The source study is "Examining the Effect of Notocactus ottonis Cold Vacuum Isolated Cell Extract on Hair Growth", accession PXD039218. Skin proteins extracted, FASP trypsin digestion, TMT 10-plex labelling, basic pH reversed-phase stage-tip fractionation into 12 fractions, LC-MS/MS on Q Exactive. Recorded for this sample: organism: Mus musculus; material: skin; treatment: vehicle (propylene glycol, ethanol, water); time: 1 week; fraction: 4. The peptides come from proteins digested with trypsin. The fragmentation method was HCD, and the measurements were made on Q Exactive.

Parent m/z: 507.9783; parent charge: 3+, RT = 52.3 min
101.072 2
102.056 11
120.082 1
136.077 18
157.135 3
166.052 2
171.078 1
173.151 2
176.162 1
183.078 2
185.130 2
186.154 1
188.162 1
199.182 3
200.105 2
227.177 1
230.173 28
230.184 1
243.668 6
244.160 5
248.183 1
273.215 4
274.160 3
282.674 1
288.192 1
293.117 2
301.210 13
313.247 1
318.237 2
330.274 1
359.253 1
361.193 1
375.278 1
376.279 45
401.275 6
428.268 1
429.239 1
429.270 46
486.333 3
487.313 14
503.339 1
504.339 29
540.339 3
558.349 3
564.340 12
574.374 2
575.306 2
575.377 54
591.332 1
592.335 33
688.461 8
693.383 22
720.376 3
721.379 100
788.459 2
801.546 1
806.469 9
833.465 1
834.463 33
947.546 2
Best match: [TMT6plex]-AQYELIAQK[TMT6plex] - tentative or [TMT6plex]-AQYEIIAQK[TMT6plex] - tentative
Marked peaks, taking the likeliest candidate:
Q immonium	101.07
E immonium	102.06
Y immonium	136.08
int(IA-CO)	157.14
int(IA)	185.13
int(LI-CO)	199.18
int(AQ)	200.11
int(LI)	227.18
cleaved tag	230.17
y2-NH3++	244.16
a1	273.22
y3++	288.19
int(YE)	293.12
b1	301.21
y1-NH3	359.25
y1	376.28
y5++	401.28
b2	429.27
y2-NH3	487.31
y2	504.34
y3-NH3	558.35
a3	564.34
b3-NH3	575.31
y3	575.38
b3	592.34
y4	688.46
a4	693.38
b4	721.38
y5	801.55
a5	806.47
b5	834.46
b6	947.55